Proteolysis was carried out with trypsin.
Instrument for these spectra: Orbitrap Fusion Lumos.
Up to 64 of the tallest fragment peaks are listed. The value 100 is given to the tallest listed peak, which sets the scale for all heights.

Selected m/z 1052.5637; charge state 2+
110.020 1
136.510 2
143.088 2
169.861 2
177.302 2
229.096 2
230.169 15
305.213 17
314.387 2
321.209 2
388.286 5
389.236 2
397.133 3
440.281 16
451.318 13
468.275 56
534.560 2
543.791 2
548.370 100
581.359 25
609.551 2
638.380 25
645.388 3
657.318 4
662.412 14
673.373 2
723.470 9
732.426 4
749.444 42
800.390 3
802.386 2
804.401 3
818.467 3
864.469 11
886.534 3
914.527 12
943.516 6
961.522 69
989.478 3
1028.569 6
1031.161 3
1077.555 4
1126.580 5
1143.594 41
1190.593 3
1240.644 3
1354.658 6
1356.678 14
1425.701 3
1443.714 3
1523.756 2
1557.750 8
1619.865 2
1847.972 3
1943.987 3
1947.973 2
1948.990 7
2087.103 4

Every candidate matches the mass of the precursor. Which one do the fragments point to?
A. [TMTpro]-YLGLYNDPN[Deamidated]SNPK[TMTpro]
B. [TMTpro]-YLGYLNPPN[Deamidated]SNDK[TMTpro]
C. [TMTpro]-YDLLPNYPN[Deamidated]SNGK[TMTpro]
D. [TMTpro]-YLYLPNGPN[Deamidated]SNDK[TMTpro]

[TMTpro]-YLGLYNDPN[Deamidated]SNPK[TMTpro], listed as A.

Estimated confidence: secure
Fragment matches:
m/z 548.37: y2
m/z 961.52: y6
m/z 468.28: b1
m/z 749.44: y4
m/z 1143.59: b7
m/z 638.38: b3
m/z 581.36: b2
m/z 305.21: cleaved tag
m/z 440.28: a1
m/z 662.41: y3
m/z 451.32: y1
m/z 914.53: b5
m/z 864.47: y5
m/z 943.52: y6-18
m/z 1028.57: b6
m/z 1190.59: y8
m/z 1240.64: b8
m/z 886.53: a5
m/z 645.39: y3-17
m/z 1523.76: y11